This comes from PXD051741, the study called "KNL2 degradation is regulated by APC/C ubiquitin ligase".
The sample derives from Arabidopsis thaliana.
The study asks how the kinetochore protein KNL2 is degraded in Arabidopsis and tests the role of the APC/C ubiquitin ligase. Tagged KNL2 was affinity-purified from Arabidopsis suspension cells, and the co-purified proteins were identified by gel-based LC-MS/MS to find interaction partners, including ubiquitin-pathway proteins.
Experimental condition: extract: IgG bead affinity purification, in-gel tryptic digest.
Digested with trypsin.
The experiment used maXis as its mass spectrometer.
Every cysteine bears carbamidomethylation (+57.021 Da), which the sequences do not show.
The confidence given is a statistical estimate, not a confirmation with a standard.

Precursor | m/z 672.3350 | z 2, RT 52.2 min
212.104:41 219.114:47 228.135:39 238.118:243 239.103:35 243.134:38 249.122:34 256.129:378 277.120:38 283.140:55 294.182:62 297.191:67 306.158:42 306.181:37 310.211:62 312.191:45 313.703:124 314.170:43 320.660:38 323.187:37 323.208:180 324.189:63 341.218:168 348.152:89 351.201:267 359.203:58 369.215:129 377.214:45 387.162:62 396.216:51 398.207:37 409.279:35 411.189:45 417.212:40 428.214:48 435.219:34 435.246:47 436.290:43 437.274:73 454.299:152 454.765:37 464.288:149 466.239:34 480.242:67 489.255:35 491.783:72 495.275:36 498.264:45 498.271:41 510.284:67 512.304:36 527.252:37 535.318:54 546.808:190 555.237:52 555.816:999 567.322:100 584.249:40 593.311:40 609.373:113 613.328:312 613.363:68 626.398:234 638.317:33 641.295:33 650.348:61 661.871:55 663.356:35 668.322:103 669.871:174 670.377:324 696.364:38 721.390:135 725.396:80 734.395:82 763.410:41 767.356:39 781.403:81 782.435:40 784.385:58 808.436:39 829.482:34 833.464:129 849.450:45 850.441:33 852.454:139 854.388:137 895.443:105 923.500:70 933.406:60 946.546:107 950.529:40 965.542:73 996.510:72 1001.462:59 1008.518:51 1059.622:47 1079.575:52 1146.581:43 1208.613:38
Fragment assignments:
| m/z | ion |
|---|---|
| 464.29 | y4 |
| 535.32 | y5 +A |
| 650.35 | y6 +D |
| 721.39 | y7 +A |
| 849.45 | y8 +Q |
| 996.51 | y9 +F |
| 219.11 | b2 +AF |
| 348.15 | b3 +E |
Rank 1: AFEFQADAFAVK 90%
Mods: none; Elemental formula: C64H90N14O18; Mass error: -0.2 ppm; Backbone bonds with an ion: 7 of 11; Order taken from the database: A1-F2, F9-K12